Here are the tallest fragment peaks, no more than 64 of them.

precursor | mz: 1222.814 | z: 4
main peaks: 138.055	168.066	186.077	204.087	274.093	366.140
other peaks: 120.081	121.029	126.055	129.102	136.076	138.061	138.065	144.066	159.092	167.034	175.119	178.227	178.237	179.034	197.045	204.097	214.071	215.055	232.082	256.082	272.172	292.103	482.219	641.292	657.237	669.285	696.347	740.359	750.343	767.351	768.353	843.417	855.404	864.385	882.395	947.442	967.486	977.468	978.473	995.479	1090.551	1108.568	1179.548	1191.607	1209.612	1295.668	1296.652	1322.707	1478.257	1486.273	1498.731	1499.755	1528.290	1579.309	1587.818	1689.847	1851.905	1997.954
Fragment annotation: 120.081 Imm-F; 138.055 HexNAc fragment oxonium; 144.066 HexNAc fragment oxonium; 168.066 HexNAc-2H2O oxonium; 175.119 y1; 186.077 HexNAc-H2O oxonium; 204.087 HexNAc oxonium; 366.140 HexHexNAc oxonium; 482.219 y3; 641.292 a6; 669.285 b6; 696.347 y5; 740.359 a7; 750.343 b7-H2O; 768.353 b7; 843.417 y6; 864.385 b8-H2O; 882.395 b8; 967.486 a9; 977.468 b9-H2O; 978.473 b9-H2O M+1; 995.479 b9; 1090.551 b10-H2O; 1108.568 b10; 1191.607 b11-H2O; 1209.612 b11; 1295.668 y10; 1486.273 Y0(2+); 1587.818 Y1(2+)
Match: ESVTDHVNLITPLEKPLQNFTLC(cam)FR with an N-glycan of about 1915 Da, composition not settled, taking the precursor as the M+2 isotope peak
Posterior probability: 90%
Not ruled out: nothing close

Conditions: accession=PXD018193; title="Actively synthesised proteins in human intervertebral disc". The sample was obtained from Homo sapiens. For digestion, trypsin was used. Instrument: Orbitrap Fusion Lumos, HCD.